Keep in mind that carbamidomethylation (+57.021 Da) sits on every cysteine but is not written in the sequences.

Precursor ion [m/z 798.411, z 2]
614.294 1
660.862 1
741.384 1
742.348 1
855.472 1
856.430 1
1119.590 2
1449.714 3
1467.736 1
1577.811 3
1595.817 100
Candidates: {"FETVHQIHK[+86.0368]QDK": "very low"}
Precursor neutral mass: 1594.807 Da
Peaks accounted for: y5 (741.38) | y8 (1119.59) | b5 (614.29) | b6 (742.35) | b11 (1449.71) | prec (1595.82)

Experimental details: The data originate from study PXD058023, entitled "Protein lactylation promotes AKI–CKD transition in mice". The sample is from Mus musculus. Experimental condition: material: kidney. The enzyme used for digestion was trypsin. Spectra were acquired on timsTOF Pro. Note that fragments of known charge are reported as if singly charged.